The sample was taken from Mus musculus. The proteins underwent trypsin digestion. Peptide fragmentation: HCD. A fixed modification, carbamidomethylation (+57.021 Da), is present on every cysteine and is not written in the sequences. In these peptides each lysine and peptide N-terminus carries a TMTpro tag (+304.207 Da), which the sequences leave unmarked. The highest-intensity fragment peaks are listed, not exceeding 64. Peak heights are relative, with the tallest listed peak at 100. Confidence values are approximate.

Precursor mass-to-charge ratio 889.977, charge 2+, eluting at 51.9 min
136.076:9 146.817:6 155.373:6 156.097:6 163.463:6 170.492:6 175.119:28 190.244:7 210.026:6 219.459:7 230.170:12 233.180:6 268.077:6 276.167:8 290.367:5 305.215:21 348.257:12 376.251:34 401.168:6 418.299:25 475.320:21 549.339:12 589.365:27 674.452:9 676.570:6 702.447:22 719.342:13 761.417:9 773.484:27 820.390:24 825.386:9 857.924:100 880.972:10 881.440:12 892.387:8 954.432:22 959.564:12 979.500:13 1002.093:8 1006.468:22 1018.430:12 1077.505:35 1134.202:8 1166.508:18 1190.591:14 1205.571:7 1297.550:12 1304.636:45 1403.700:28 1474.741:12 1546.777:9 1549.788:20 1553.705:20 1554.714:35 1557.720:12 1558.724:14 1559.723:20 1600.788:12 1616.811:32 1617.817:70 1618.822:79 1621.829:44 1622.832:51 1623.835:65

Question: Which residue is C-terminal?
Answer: Arginine [R].

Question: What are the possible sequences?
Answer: AVNLAWTAGNSNTR
Estimated confidence: 99%

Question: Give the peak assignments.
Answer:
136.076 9 ?
146.817 6 ?
155.373 6 ?
156.097 6 ?
163.463 6 ?
170.492 6 ?
175.119 28 y_1
190.244 7 ?
210.026 6 ?
219.459 7 ?
230.170 12 ?
233.180 6 ?
268.077 6 ?
276.167 8 y_2
290.367 5 ?
305.215 21 intact tag
348.257 12 a_1
376.251 34 b_1
401.168 6 ?
418.299 25 ?
475.320 21 b_2
549.339 12 ?
589.365 27 b_3
674.452 9 a_4
676.570 6 ?
702.447 22 b_4
719.342 13 y_7
761.417 9 ?
773.484 27 b_5
820.390 24 y_8
825.386 9 ?
857.924 100 ?
880.972 10 precursor-H2O^2
881.440 12 ?
892.387 8 ?
954.432 22 ?
959.564 12 b_6
979.500 13 ?
1002.093 8 ?
1006.468 22 y_9
1018.430 12 ?
1077.505 35 y_10
1134.202 8 ?
1166.508 18 ?
1190.591 14 y_11
1205.571 7 ?
1297.550 12 ?
1304.636 45 y_12
1403.700 28 y_13
1474.741 12 ?
1546.777 9 ?
1549.788 20 ?
1553.705 20 ?
1554.714 35 ?
1557.720 12 ?
1558.724 14 ?
1559.723 20 ?
1600.788 12 ?
1616.811 32 ?
1617.817 70 ?
1618.822 79 ?
1621.829 44 ?
1622.832 51 ?
1623.835 65 ?

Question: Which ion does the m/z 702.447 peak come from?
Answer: m/z 702.447: b_4, the first 4 residues (AVNL), charge 1+.

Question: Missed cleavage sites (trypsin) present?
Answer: Missed sites: 0.

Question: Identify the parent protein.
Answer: Non-selective voltage-gated ion channel VDAC1 (Vdac1, Q60932), residues 218 to 231.

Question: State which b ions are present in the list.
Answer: b1, b2, b3, b4, b5 and b6.